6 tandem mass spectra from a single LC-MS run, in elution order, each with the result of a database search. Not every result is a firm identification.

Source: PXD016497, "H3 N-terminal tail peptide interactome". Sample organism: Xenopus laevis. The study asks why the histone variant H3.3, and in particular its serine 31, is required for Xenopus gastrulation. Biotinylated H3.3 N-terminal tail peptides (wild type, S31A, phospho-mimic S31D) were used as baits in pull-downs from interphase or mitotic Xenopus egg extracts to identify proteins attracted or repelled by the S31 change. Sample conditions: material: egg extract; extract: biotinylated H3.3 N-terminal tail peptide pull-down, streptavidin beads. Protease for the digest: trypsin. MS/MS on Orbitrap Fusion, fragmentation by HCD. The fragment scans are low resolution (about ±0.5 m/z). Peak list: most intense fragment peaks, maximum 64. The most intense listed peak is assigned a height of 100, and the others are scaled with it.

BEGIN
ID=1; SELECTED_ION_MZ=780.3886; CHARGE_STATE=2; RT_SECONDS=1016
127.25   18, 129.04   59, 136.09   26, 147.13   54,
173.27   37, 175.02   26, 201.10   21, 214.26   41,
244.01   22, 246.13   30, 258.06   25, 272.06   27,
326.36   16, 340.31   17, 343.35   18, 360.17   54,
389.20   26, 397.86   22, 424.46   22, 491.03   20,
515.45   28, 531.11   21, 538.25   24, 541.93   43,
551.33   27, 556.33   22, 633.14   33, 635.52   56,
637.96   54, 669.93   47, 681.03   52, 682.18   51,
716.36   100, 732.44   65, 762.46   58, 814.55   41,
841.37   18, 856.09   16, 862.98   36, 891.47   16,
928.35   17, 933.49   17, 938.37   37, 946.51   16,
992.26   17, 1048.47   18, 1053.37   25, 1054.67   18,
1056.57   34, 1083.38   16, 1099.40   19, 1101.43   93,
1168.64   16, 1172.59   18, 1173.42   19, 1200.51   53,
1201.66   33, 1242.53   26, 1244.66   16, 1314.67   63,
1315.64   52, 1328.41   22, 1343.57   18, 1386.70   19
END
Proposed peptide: TVSSRYDEYVNVK
How sure: confident, 99%
Neutral mass: 1558.763 Da
Annotated peaks:
| m/z | ion |
|---|---|
| 147.13 | y1+ |
| 246.13 | y2+ |
| 360.17 | y3+ |
| 515.45 | y8++ |
| 201.10 | b2+ |
| 531.11 | b5+ |
| 938.37 | b8+ |
| 1101.43 | b9+ |
| 551.33 | b9++ |
| 1200.51 | b10+ |
| 1314.67 | b11+ |
| 129.04 | y1-H2O+ |
| 1083.38 | b9-H2O+ |
| 136.09 | immonium Y |
| 1201.66 | b10+ M+1 |
| 1315.64 | b11+ M+1 |

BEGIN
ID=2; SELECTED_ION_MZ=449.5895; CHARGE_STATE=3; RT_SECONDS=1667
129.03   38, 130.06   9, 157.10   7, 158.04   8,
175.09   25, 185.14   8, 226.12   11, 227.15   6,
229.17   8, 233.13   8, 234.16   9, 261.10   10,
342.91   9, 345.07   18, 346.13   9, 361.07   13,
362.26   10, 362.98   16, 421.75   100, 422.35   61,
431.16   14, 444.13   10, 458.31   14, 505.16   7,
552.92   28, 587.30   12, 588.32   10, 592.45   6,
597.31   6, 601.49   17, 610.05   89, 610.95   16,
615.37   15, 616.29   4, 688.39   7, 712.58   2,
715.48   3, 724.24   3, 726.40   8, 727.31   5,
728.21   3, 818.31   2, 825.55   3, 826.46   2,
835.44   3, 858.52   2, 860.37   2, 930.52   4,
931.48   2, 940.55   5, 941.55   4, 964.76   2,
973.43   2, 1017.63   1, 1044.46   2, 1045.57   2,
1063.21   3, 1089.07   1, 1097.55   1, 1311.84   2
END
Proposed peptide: KNFDVREVIAR
How sure: confident, 99%
Neutral mass: 1345.747 Da
Annotated peaks:
| m/z | ion |
|---|---|
| 175.09 | y1+ |
| 458.31 | y4+ |
| 587.30 | y5+ |
| 421.75 | y7++ |
| 552.92 | y9++ |
| 610.05 | y10++ |
| 505.16 | b4+ |
| 157.10 | y1-H2O+ |
| 158.04 | y1-NH3+ |
| 229.17 | y2-NH3+ |
| 726.40 | y6-NH3+ |
| 825.55 | y7-NH3+ |
| 940.55 | y8-NH3+ |
| 226.12 | b2-NH3+ |
| 826.46 | y7-NH3+ M+1 |

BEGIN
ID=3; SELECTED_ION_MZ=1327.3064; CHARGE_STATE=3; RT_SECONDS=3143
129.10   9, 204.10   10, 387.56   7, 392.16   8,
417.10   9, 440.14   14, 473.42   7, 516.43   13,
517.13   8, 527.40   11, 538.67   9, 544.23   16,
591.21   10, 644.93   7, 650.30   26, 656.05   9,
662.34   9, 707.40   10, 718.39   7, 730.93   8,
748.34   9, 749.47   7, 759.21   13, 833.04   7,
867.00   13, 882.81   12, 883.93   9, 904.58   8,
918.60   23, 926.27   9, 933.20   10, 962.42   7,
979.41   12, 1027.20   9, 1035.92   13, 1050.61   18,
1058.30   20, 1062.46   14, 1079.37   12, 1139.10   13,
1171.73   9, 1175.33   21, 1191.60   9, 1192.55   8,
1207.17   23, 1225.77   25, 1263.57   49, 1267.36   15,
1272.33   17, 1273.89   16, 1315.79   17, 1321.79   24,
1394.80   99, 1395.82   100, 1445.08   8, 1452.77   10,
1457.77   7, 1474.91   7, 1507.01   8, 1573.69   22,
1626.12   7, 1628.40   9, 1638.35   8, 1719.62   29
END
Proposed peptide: SGNADVYENEIPGGQYTNLHFQAHSMGLGNKFKEVK
How sure: probable, 90%
Neutral mass: 3978.897 Da
Annotated peaks:
| m/z | ion |
|---|---|
| 650.30 | y5+ |
| 1062.46 | y9+ |
| 1474.91 | y13+ |
| 979.41 | y17++ |
| 1035.92 | y18++ |
| 1394.80 | y25++ |
| 544.23 | b6+ |
| 707.40 | b7+ |
| 1079.37 | b10+ |
| 129.10 | y1-H2O+ |
| 1457.77 | y13-NH3+ |
| 1027.20 | y18-H2O++ |
| 1628.40 | y29-H2O++ |
| 933.20 | b9-NH3+ |
| 1175.33 | b11-NH3+ |
| 417.10 | a5+ |

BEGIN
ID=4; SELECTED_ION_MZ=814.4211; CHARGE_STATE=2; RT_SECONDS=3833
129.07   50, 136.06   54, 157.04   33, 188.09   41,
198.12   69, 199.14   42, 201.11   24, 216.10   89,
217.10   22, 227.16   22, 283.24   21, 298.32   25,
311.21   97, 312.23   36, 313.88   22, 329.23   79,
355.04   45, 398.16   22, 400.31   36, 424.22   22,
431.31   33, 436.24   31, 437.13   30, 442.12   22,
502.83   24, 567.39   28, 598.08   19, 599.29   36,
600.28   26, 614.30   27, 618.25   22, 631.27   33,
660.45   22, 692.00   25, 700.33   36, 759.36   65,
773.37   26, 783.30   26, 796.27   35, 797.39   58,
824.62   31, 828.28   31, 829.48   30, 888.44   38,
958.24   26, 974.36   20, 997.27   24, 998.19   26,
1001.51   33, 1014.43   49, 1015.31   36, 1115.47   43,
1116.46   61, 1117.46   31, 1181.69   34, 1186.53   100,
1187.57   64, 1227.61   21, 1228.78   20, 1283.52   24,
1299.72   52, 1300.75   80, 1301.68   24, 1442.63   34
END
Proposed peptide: NTILATWQTYTTSK
How sure: confident, 99%
Neutral mass: 1626.828 Da
Annotated peaks:
| m/z | ion |
|---|---|
| 436.24 | y4+ |
| 599.29 | y5+ |
| 700.33 | y6+ |
| 828.28 | y7+ |
| 1014.43 | y8+ |
| 1115.47 | y9+ |
| 1186.53 | y10+ |
| 1299.72 | y11+ |
| 216.10 | b2+ |
| 329.23 | b3+ |
| 442.12 | b4+ |
| 614.30 | b6+ |
| 129.07 | y1-H2O+ |
| 198.12 | b2-H2O+ |
| 311.21 | b3-H2O+ |
| 424.22 | b4-H2O+ |
| 783.30 | b7-NH3+ |
| 188.09 | a2+ |
| 136.06 | immonium Y |
| 1015.31 | y8+ M+1 |
| 1187.57 | y10+ M+1 |

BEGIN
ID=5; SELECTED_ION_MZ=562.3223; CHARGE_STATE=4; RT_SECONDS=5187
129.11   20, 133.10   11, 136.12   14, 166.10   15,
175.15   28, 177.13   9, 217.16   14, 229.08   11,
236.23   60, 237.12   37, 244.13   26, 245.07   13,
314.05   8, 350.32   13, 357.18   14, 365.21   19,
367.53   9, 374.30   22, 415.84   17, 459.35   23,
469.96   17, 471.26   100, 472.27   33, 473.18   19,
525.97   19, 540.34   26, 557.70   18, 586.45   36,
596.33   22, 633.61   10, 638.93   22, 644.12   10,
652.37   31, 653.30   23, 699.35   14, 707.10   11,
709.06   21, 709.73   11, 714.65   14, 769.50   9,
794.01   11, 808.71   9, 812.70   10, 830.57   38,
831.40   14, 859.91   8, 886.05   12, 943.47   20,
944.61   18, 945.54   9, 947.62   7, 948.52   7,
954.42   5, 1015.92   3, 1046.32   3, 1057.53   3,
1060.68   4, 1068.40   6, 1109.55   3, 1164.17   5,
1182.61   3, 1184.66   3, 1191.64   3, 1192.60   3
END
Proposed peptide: VHQIKDLLDQILMLDPAKR
How sure: possible, 50%
Lower-ranked matches: VHQLKDLLDQILMLDPAKR, possible, 50%
Neutral mass: 2245.260 Da
Annotated peaks (best match):
| m/z | ion |
|---|---|
| 175.15 | y1+ |
| 374.30 | y3+ |
| 471.26 | y4+ |
| 236.23 | y4++ |
| 586.45 | y5+ |
| 699.35 | y6+ |
| 350.32 | y6++ |
| 830.57 | y7+ |
| 415.84 | y7++ |
| 943.47 | y8+ |
| 1184.66 | y10+ |
| 707.10 | y12++ |
| 365.21 | b3+ |
| 947.62 | b8+ |
| 652.37 | b11++ |
| 709.06 | b12++ |
| 357.18 | y3-NH3+ |
| 472.27 | y4+ M+1 |
| 831.40 | y7+ M+1 |

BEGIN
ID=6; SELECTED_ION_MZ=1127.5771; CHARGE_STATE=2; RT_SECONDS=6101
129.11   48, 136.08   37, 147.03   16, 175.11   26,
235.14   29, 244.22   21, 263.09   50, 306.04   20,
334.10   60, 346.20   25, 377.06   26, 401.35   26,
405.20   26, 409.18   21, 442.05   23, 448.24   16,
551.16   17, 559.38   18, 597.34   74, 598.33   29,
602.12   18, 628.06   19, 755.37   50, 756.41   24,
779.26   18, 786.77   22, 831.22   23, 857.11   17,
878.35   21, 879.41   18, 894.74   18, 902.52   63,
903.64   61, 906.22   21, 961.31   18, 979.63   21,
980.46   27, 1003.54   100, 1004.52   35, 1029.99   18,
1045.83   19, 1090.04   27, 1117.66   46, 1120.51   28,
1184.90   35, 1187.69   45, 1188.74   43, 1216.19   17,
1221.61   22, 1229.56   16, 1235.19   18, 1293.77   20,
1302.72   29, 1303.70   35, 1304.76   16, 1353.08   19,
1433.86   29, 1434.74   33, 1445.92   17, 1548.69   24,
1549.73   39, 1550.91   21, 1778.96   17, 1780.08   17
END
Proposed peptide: VYAAATEDMDALTFGTPVLLR
How sure: confident, 99%
Neutral mass: 2253.140 Da
Annotated peaks:
| m/z | ion |
|---|---|
| 175.11 | y1+ |
| 401.35 | y3+ |
| 597.34 | y5+ |
| 755.37 | y7+ |
| 902.52 | y8+ |
| 1003.54 | y9+ |
| 1187.69 | y11+ |
| 1302.72 | y12+ |
| 1433.86 | y13+ |
| 1548.69 | y14+ |
| 1778.96 | y16+ |
| 263.09 | b2+ |
| 334.10 | b3+ |
| 405.20 | b4+ |
| 1120.51 | b11-H2O+ |
| 235.14 | a2+ |
| 306.04 | a3+ |
| 448.24 | a5+ |
| 136.08 | immonium Y |
| 598.33 | y5+ M+1 |
| 756.41 | y7+ M+1 |
| 1004.52 | y9+ M+1 |
| 1780.08 | y16+ M+1 |